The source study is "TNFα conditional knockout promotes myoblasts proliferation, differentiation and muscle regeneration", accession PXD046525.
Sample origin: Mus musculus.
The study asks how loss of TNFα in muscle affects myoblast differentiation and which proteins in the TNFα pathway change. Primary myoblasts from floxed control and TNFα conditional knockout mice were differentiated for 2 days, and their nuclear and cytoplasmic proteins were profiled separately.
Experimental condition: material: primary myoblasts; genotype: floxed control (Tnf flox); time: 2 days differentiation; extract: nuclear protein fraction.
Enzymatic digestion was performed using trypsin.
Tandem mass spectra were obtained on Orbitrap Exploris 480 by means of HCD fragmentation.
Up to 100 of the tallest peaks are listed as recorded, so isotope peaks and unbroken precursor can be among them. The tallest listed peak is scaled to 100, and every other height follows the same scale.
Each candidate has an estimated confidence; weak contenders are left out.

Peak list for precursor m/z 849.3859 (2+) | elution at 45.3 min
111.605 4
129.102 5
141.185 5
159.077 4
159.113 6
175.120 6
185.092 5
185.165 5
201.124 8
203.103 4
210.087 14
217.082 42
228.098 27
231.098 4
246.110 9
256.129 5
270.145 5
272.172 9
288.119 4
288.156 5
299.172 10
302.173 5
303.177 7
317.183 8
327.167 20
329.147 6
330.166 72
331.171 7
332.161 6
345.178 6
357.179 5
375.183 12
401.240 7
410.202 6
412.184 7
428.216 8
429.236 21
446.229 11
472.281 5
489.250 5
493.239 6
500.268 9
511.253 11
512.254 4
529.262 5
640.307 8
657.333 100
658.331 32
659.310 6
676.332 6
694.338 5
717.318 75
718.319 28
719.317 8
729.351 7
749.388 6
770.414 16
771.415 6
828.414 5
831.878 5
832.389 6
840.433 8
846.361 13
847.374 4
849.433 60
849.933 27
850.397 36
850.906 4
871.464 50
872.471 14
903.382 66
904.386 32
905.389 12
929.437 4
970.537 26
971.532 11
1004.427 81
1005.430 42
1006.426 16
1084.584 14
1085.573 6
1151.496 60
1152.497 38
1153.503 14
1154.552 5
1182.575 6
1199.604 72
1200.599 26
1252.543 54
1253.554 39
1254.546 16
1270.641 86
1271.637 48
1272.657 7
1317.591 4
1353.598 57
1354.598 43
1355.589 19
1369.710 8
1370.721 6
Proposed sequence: ASSVTTFTGEPNMCPR (confidence 0.99)
Modified residues: none
Calculated monoisotopic mass: 1696.7549 Da
Intensity explained: 45%
Bonds covered: 12 of 15
Protein match: Cysteine-rich protein 2 (Crip2, Q9DCT8)
Location: 113-128
Precursor neutral mass: 1696.757 Da
Fragment annotation: y1 +R (175.120); y2 +P (272.172); y3 +C (375.183); y6 +PNM (717.318); y7 +E (846.361); y8 +G (903.382); y9 +T (1004.427); y10 +F (1151.496); y11 +T (1252.543); y12 +T (1353.598); b2 +AS (159.077); b3 +S (246.110); b4 +V (345.178); b5 +T (446.229); b7 +TF (694.338); b3-H2O (228.098); b4-H2O (327.167); b5-H2O (428.216); b6-H2O (529.262); b7-H2O (676.332); a4 (317.183); internal-SVT-H2O (270.145); internal-TGE (288.119); internal-SVT (288.156); internal-VTT (302.173); y6 iso1 (718.319); y6 iso2 (719.317); y8 iso1 (904.386); y8 iso2 (905.389); y9 iso1 (1005.430); y9 iso2 (1006.426); y10 iso1 (1152.497); y10 iso2 (1153.503); y11 iso1 (1253.554); y12 iso1 (1354.598); y12 iso2 (1355.589)